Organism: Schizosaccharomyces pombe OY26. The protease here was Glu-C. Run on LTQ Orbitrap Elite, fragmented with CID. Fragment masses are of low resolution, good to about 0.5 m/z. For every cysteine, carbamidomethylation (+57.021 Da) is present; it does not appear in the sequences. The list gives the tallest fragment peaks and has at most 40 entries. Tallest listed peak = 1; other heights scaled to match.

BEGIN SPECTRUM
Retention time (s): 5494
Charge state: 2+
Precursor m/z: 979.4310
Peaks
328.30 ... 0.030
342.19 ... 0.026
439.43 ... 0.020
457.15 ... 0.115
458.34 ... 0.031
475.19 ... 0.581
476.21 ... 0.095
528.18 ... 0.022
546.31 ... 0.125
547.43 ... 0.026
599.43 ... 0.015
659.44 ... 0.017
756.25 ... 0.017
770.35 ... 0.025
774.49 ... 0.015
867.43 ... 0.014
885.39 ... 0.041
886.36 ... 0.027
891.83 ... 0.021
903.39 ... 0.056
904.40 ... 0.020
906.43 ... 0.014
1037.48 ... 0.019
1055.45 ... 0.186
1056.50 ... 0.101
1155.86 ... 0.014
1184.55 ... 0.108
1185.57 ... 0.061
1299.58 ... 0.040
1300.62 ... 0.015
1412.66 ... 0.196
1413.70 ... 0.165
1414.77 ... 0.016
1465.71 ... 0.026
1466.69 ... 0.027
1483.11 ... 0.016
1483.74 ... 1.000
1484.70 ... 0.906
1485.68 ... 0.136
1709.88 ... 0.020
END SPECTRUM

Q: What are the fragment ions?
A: y4 (475.19), y5 +A (546.31), y6 +L (659.44), y8 +ED (903.39), b3 +KYF (439.43), b6 +SDE (770.35), b9 +DAV (1055.45), b10 +E (1184.55), b12 +DL (1412.66), b13 +A (1483.74), b15 +PE (1709.88), y4-H2O (457.15), b7-H2O (867.43), b9-H2O (1037.48), b13-H2O (1465.71), b13-NH3 (1466.69), y4-H2O isotope (458.34), y4 isotope (476.21), y5 isotope (547.43), y8 isotope (904.40), b9 isotope (1056.50), b10 isotope (1185.57), b12 isotope (1413.70), b13 isotope (1484.70)

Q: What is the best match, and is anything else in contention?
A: KYFSDEDAVEDLAPETE
P(correct): 0.99

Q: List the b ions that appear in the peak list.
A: b3, b6, b9, b10, b12, b13 and b15.

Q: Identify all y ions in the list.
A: y4, y5, y6 and y8.

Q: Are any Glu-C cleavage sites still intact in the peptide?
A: n = 3; after E6, E10 and E15.

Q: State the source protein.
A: Importin subunit alpha-2 (imp1, O94374), residues 498 to 514.